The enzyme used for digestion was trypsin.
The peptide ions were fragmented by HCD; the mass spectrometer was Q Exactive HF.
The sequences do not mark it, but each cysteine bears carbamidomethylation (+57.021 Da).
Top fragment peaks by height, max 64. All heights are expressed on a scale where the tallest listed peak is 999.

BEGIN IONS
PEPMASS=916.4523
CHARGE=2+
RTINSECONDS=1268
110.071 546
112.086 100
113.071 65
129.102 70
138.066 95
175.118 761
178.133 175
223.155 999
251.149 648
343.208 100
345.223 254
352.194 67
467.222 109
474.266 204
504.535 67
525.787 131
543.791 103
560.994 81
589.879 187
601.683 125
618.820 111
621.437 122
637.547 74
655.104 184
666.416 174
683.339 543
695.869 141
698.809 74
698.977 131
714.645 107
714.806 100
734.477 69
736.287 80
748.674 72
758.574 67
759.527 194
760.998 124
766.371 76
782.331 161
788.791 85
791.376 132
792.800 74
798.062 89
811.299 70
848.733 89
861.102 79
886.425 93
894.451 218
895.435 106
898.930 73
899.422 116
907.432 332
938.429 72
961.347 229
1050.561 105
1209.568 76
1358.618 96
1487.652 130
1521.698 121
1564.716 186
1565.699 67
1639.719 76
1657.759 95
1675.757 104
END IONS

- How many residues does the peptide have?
  Number of residues: 15.

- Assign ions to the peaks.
  - y1+ +R, 175.118
- y3+ +VA, 345.223
- y4+ +E, 474.266
- y6+ +YE, 766.371
- y7+ +K, 894.451
- y8+ +R, 1050.561
- y8++, 525.787
- y10++ +AD, 618.820
- y11++ +E, 683.339
- y13++ +TD, 791.376
- b2+ +HI, 251.149
- b3+ +T, 352.194
- b4+ +D, 467.222
- b7+ +EAD, 782.331
- b8+ +R, 938.429
- b11+ +KYE, 1358.618
- b12+ +E, 1487.652
- b14+ +VA, 1657.759
- y13-NH3+, 1564.716
- a2+, 223.155
- p-H2O++, 907.432
- immonium H, 110.071
- immonium R-NH3, 112.086

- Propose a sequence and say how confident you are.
  HITDEADRKYEEVAR [confident]